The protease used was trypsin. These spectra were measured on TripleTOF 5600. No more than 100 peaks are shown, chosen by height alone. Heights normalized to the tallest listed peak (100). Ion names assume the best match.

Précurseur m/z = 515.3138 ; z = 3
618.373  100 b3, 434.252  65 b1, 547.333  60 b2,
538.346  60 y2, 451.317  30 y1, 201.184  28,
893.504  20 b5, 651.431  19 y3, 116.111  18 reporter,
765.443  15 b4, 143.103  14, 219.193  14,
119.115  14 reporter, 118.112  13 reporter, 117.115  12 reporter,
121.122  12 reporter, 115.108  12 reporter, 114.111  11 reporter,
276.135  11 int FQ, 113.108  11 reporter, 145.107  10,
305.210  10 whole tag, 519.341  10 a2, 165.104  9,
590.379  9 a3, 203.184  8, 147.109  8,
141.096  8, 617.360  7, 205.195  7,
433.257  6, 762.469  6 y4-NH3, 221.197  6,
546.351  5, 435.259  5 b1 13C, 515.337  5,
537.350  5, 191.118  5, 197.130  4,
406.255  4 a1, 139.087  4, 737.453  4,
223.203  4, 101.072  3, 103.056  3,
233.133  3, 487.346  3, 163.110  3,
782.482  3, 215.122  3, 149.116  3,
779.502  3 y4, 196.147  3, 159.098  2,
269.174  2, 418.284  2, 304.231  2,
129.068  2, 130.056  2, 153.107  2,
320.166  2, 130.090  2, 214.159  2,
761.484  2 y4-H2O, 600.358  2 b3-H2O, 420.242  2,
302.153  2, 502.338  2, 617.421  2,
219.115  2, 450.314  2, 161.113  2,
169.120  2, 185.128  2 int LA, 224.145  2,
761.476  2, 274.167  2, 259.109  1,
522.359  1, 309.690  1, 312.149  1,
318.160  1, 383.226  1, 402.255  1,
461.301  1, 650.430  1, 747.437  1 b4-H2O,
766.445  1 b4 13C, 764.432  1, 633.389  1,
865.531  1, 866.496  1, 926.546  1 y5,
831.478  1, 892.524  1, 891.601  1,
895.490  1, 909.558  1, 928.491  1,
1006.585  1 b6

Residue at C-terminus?
K (lysine).

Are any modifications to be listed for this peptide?
Yes, report an iTRAQ 8-plex tag on the N-terminus and an iTRAQ 8-plex tag on K8.

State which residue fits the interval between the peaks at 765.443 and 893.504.
Measured gap 128.061 versus residue mass 128.059: a match to glutamine (Q).

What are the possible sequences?
[iTRAQ8plex]-ELAFQISK[iTRAQ8plex] [99%]

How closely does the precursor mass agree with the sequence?
From the calculated m/z, 515.3150, an error of -2.3 ppm follows.

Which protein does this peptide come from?
ATP-dependent RNA helicase DDX39A (DDX39A, O00148), residues 123 to 130 (not unique: other genes encoding it, 1).

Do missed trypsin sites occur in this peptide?
Count: 0.

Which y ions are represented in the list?
y1, y2, y3, y4 and y5.